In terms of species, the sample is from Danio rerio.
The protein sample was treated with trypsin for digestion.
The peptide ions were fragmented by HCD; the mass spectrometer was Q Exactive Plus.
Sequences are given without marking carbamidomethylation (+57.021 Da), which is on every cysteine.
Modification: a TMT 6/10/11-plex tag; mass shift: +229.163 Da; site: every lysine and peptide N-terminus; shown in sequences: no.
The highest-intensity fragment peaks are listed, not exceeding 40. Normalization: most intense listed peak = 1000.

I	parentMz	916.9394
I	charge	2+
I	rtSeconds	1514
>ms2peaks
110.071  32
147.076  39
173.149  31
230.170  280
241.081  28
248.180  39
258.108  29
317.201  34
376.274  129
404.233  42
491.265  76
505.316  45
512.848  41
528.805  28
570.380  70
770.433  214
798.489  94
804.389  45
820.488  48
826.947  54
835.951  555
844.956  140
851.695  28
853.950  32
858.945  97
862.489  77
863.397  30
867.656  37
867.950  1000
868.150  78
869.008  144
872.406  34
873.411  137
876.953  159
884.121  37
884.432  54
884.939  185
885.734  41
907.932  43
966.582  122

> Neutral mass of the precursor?
The expression (m/z − 1.00728) × 2 evaluates to 1831.864 Da.

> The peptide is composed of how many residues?
12 residues in total.

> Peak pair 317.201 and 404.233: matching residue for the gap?
The peaks are 87.032 apart, matching serine (S) with residue mass 87.032.

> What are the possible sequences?
SSSPSES(ph)PLM(ox)EK, confident

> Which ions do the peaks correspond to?
230.17 [whole tag] | 317.20 [b1+] | 376.27 [y1+] | 404.23 [b2+] | 491.27 [b3+] | 505.32 [y2+] | 798.49 [y5-CH4SO+] | 804.39 [b6+] | 862.49 [y5+] | 867.95 [precursor-H3PO4++] | 873.41 [b7-H3PO4+] | 884.94 [precursor-CH4SO++] | 907.93 [precursor-H2O++]

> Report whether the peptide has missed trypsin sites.
No missed sites.

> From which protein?
Sodium-dependent phosphate transporter 1-B (slc20a1b, Q6PFM1), residues 269 to 280.

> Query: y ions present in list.
y1, y2 and y5.

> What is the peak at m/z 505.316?
For m/z 505.316, the assignment is y2+: the last 2 residues (EK), charge 1+.